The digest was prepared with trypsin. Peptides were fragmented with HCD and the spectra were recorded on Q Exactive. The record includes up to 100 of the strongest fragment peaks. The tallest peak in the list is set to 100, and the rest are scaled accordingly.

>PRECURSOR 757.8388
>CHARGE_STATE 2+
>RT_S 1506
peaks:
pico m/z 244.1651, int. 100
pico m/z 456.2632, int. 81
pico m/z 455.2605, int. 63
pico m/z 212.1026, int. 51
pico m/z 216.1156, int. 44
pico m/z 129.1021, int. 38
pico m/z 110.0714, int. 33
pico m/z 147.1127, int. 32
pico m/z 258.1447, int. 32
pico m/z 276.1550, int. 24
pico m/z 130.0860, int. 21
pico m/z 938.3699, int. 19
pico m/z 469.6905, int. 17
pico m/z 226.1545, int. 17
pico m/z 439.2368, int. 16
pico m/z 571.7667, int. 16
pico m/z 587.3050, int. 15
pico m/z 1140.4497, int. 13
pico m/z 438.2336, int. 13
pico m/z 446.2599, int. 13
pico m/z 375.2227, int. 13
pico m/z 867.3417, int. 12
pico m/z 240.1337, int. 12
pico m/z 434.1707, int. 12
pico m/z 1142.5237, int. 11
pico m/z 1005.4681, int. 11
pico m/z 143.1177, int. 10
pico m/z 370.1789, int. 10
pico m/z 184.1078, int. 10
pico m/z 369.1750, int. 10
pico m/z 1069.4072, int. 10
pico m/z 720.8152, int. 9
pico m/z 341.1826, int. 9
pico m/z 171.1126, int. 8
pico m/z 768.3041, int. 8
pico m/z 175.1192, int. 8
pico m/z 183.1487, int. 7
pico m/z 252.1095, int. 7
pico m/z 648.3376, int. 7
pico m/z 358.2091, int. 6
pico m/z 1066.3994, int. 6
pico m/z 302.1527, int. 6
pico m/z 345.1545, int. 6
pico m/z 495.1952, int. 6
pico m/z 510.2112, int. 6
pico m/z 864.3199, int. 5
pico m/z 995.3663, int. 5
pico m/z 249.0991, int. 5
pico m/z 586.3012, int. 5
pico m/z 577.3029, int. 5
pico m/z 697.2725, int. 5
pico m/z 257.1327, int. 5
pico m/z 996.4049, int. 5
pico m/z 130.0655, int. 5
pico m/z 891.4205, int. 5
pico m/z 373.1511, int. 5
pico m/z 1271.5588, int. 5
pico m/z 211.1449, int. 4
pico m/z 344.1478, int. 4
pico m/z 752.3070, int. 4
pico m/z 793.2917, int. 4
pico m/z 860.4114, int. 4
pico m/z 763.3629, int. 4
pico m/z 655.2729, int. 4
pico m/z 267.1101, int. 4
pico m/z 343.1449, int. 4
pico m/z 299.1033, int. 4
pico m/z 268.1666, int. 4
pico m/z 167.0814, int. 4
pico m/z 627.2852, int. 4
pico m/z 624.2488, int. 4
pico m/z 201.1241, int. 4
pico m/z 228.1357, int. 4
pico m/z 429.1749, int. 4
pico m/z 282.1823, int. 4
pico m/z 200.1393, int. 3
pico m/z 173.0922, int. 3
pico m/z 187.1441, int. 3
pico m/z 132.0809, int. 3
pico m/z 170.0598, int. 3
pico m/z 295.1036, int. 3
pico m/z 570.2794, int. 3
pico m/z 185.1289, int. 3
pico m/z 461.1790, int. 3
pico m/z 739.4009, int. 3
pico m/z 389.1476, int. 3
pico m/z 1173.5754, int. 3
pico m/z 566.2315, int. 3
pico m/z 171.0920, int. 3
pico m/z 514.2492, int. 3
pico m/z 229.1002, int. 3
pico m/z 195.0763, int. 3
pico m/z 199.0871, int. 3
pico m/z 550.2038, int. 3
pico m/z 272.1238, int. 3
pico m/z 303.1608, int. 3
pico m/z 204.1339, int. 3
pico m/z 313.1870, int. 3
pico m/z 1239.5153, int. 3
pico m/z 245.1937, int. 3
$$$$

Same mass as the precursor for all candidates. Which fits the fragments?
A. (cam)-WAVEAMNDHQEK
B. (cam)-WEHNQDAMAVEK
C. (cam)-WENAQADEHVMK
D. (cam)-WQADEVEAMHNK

Answer: B
Series b and y, matched ions: 4 for A, 23 for B, 5 for C and 2 for D.

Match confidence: 0.85
What each peak is: 216.1156 = a1 | 129.1021 = y1-H2O | 110.0714 = immonium H | 147.1127 = y1 | 258.1447 = y2-H2O | 276.1550 = y2 | 130.0860 = y1-NH3 | 938.3699 = b7 | 469.6905 = b7++ | 571.7667 = y10++ | 1140.4497 = b9 | 446.2599 = y4 | 375.2227 = y3 | 867.3417 = b6 | 434.1707 = b6++ | 1142.5237 = y10 | 1005.4681 = y9 | 1069.4072 = b8 | 648.3376 = y6 | 302.1527 = internal-MAV | 345.1545 = a2 | 495.1952 = internal-HNQD | 510.2112 = b3 | 577.3029 = y5 | 891.4205 = y8 | 373.1511 = b2 | 1271.5588 = y11 | 752.3070 = b5 | 763.3629 = y7 | 627.2852 = y11-H2O++ | 624.2488 = b4 | 429.1749 = internal-NQDA | 461.1790 = b7-NH3++ | 389.1476 = internal-DAMA | 1239.5153 = b10